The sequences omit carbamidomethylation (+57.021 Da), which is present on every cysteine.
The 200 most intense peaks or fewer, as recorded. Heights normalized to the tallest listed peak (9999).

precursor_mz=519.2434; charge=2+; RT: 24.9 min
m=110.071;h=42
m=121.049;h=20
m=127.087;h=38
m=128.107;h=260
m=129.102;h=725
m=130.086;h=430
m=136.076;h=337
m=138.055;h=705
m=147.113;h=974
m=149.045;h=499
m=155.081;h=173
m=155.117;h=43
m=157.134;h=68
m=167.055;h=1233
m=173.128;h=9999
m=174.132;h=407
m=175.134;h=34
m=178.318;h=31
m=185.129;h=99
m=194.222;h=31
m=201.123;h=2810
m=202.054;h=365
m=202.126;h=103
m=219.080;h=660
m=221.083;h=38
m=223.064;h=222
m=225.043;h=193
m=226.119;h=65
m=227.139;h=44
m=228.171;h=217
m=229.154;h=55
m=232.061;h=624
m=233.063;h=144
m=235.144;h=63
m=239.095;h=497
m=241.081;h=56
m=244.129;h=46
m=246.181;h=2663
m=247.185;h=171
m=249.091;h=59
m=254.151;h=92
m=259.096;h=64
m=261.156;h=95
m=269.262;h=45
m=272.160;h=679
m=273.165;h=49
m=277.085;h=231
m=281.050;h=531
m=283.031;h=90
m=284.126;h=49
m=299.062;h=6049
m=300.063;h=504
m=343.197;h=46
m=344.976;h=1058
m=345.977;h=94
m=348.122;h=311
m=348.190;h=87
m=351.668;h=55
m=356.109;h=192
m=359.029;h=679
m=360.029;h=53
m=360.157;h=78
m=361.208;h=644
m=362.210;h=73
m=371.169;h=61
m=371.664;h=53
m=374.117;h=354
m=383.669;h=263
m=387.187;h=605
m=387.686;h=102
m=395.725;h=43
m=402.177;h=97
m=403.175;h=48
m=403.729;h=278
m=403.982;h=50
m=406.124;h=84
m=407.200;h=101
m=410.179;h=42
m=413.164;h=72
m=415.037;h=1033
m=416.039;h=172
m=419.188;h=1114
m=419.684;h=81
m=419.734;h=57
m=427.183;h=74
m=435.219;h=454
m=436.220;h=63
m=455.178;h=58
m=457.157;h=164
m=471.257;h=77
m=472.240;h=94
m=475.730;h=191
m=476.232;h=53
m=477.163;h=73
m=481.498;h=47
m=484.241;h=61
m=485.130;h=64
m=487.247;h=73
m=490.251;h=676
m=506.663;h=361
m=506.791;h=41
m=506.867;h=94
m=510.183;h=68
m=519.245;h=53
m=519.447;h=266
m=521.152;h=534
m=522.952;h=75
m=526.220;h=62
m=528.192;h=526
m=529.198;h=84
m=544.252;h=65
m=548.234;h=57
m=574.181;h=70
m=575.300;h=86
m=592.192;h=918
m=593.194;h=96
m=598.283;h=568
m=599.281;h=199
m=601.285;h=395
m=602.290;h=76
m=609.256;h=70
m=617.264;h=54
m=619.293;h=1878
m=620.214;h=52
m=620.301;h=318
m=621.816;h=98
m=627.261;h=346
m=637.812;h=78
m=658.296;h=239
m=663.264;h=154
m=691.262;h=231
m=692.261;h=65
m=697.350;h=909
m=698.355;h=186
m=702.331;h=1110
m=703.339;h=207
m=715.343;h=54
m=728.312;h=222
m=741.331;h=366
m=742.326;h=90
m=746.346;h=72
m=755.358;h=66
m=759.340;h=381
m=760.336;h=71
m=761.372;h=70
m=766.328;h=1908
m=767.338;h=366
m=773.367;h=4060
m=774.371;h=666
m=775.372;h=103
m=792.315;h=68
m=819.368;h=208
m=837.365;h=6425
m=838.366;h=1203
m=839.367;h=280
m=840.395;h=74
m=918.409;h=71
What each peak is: y1 = 147.113, y2 = 246.181, y3 = 361.208, y4 = 490.251, y5 = 619.293, y6 = 766.328, y6^2+ = 383.669, y7 = 837.365, y8^2+ = 475.730, b2 = 201.123, b3 = 272.160, b5 = 548.234, b7 = 792.315, y1-18 = 129.102, y1-17 = 130.086, y2-18 = 228.171, y2-17 = 229.154, y3-18 = 343.197, y4-18 = 472.240, y5-18 = 601.285, y6-64 = 702.331, y6-64^2+ = 351.668, y7-64 = 773.367, y7-18^2+ = 410.179, b3-18 = 254.151, b5-64 = 484.241, b7-64 = 728.312, a2 = 173.128, parent-64^2+ = 487.247, parent^2+ = 519.245, internal LA-28 = 157.134, internal LA = 185.129, internal AM[Oxidation] = 219.080, internal M[Oxidation]E-28 = 249.091, internal M[Oxidation]E = 277.085, internal AM[Oxidation]E = 348.122, internal EED-18 = 356.109, internal EED = 374.117, internal M[Oxidation]EE = 406.124, internal AM[Oxidation]EE = 477.163, internal M[Oxidation]EED = 521.152, a2 isotope = 174.132, a2 2nd isotope = 175.134, b2 isotope = 202.126, y2 isotope = 247.185, b3 isotope = 273.165, y3 isotope = 362.210, y8^2+ isotope = 476.232, y5-18 isotope = 602.290, y5 isotope = 620.301, y6-64 isotope = 703.339, y6 isotope = 767.338, y7-64 isotope = 774.371, y7-64 2nd isotope = 775.372, y7 isotope = 838.366, y7 2nd isotope = 839.367
Likeliest peptide: SLAM[Oxidation]EEDVK (very high, 99%)
Theoretical neutral mass: 1036.4747 Da
From protein: Zinc finger protein 704 (ZNF704, Q6ZNC4)
Protein positions: 25-33
Protein's organism: Homo sapiens
Order taken from the database: none

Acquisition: The sample originates from Homo sapiens. Precursor fragmentation: HCD.